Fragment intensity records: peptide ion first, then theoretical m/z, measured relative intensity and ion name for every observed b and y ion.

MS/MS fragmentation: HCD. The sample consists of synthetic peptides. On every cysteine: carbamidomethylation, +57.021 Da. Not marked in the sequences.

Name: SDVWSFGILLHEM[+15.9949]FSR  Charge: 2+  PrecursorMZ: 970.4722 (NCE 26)
175.119 14 y1
302.135 14 b3
488.214 29 b4
556.255 14 y4
575.246 29 b5
609.819 11 y10++
683.353 17 y11++
685.297 43 y5
726.869 34 y12++
779.336 34 b7
819.909 66 y13++
822.356 100 y6
869.443 57 y14++
892.420 40 b8
935.440 100 y7
1005.504 17 b9
1048.524 86 y8
1161.609 14 y9
1218.630 86 y10
1255.647 14 b11
1365.698 29 y11
1452.730 31 y12

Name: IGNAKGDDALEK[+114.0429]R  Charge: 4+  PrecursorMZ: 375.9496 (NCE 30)
171.113 10 b2
175.119 24 y1
285.156 4 b3
328.672 2 b7++
330.195 7 y4++
356.193 3 b4
386.185 10 b8++
406.214 2 y10+++
417.257 42 y2
421.704 2 b9++
444.229 7 y11+++
480.741 2 y7++
484.288 2 b5
546.299 100 y3
573.299 4 y9++
608.818 8 y10++
656.336 2 b7
659.383 28 y4
665.839 12 y11++
730.421 2 y5
771.363 16 b8
842.400 11 b9
960.474 9 y7
1017.496 3 y8

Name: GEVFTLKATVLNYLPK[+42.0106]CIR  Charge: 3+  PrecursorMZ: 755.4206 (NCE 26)
175.119 3 y1
187.071 4 b2
286.140 7 b3
358.200 22 y5++
414.742 8 y6++
433.208 5 b4
448.234 2 y3
580.340 1 b11++
618.339 2 y4
637.361 7 b12++
715.392 100 y5
718.893 16 b13++
775.435 1 b7
809.461 1 y13++
828.476 19 y6
846.472 2 b8
916.527 6 y15++
947.520 4 b9
990.061 5 y16++
991.539 10 y7
1039.595 2 y17++
1046.588 5 b10
1105.582 9 y8
1159.672 5 b11
1218.666 2 y9
1273.715 10 b12
1436.778 4 b13
1549.862 1 b14

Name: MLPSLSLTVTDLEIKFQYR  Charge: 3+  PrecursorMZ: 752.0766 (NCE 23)
245.132 26 b2
756.906 8 y12++
813.448 5 y13++
856.965 21 y14++
913.507 8 y15++
957.023 8 y16++
1005.549 100 y17++

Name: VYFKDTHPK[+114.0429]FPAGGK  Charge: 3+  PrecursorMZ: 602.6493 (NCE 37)
147.113 26 y1
204.134 25 y2
261.156 58 y3
263.139 30 b2
327.168 3 b5++
332.193 18 y4
410.207 2 b3
429.246 100 y5
446.222 2 b7++
458.256 42 y8++
526.785 9 y9++
576.314 52 y6
577.309 19 y10++
634.823 15 y11++
653.329 4 b5
698.870 23 y12++
754.377 3 b6
772.404 18 y13++
773.396 2 b12++
818.452 13 y7
853.936 5 y14++
891.436 5 b7
915.505 85 y8
1052.564 4 y9
1153.611 4 y10
1268.638 6 y11

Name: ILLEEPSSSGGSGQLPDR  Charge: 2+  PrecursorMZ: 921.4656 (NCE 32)
175.119 8 y1
227.175 39 b2
340.259 9 b3
387.199 18 y3
469.302 6 b4
500.283 6 y4
598.345 2 b5
622.797 17 y13++
685.363 4 y6
772.395 3 y7
829.416 4 y8
886.438 12 y9
973.470 10 y10
1060.502 8 y11
1147.534 8 y12
1244.587 100 y13
1373.629 15 y14
1502.672 12 y15
1615.756 6 y16

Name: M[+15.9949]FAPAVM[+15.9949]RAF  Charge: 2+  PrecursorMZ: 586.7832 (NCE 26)
166.086 7 y1
295.111 46 b2
366.148 59 b3
393.224 1 y3
404.213 13 y7++
439.731 6 y8++
504.244 3 b9++
540.260 4 y4
633.307 1 b6
639.328 3 y5
710.365 3 y6
807.418 100 y7
878.455 23 y8
1025.524 3 y9

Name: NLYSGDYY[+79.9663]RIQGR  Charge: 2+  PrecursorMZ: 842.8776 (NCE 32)
175.119 15 y1
228.134 50 b2
232.140 11 y2
360.199 15 y3
391.198 27 b3
473.283 10 y4
518.242 53 y7++
604.266 19 y9++
647.782 36 y10++
729.314 100 y11++
785.856 40 y12++
1035.477 19 y7
1150.504 8 y8
1207.526 20 y9
1294.558 47 y10
1457.621 16 y11

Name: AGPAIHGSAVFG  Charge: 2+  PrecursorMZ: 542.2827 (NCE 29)
129.066 1 b2
223.108 87 y2
226.119 2 b3
297.156 2 b4
322.176 2 y3
381.698 5 b9++
410.240 2 b5
431.233 6 b10++
478.253 4 y10++
504.767 1 b11++
547.299 7 b6
604.320 3 b7
674.326 2 y7
691.352 5 b8
762.389 37 b9
861.458 100 b10

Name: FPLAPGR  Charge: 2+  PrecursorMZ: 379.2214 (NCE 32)
175.119 19 y1
232.140 2 y2
245.128 9 b2
305.687 32 y6++
329.193 45 y3
358.213 1 b3
400.230 83 y4
429.250 1 b4
513.314 100 y5
610.367 28 y6

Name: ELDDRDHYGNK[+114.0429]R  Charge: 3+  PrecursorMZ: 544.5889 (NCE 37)
175.119 15 y1
243.134 3 b2
376.196 5 y5++
417.257 7 y2
441.191 4 b7++
444.725 7 y6++
531.300 24 y3
580.289 17 y8++
588.321 100 y4
608.255 2 b10++
629.289 12 b5
637.803 38 y9++
695.316 67 y10++
744.316 16 b6
751.385 59 y5
751.858 20 y11++
881.375 11 b7
888.443 12 y6
1003.470 3 y7

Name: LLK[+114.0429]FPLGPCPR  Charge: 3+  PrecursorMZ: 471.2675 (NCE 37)
175.119 8 y1
227.175 8 b2
265.131 14 y4++
272.172 19 y2
293.642 2 y5++
398.710 4 y7++
432.202 18 y3
469.313 8 b3
529.255 40 y4
586.277 100 y5
616.382 16 b4
699.361 19 y6
713.434 2 b5
796.413 38 y7
943.482 9 y8

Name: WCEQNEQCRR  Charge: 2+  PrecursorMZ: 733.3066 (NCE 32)
175.119 100 y1
347.117 100 b2
495.730 100 y7++
640.267 50 y9++